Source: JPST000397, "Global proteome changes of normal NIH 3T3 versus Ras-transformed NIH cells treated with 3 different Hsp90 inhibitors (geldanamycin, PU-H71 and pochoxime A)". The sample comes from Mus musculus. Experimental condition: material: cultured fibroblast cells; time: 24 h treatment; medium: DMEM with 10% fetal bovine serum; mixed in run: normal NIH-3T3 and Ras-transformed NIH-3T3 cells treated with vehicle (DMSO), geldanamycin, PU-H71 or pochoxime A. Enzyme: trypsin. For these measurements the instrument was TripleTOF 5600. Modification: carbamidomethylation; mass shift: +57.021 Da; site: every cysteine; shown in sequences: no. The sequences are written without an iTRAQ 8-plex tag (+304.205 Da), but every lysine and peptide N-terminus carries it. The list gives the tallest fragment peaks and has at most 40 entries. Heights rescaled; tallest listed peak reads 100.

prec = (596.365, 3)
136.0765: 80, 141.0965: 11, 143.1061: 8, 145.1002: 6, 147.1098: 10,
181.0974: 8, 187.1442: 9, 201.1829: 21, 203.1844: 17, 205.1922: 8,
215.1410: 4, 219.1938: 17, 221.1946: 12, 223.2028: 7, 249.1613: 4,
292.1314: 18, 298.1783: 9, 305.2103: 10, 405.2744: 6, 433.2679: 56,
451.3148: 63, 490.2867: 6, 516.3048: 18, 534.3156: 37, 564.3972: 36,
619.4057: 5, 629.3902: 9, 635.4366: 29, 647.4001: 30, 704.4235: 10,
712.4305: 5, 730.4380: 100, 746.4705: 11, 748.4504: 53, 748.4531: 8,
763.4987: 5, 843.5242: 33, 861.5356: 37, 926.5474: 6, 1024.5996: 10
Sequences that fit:
- QTLTIYQALK: 0.99
Mods: only the fixed ones; Elemental formula: C68[13C]14H139N19[15N]2O22; Theoretical neutral mass: 1786.0814 Da; Matched intensity: 76%; Bond coverage: 9 of 9; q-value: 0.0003; Protein: Plectin (Plec, Q9QXS1); Residues: 3846-3855
Explained peaks:
136.08 → Imm-Y
305.21 → whole tag
405.27 → a1
433.27 → b1
451.31 → y1
516.30 → b2-H2O
534.32 → b2
564.40 → y2
619.41 → a3
629.39 → b3-H2O
635.44 → y3
647.40 → b3
730.44 → b4-H2O
746.47 → y4-NH3
748.45 → b4
763.50 → y4
843.52 → b5-H2O
861.54 → b5
926.55 → y5
1024.60 → b6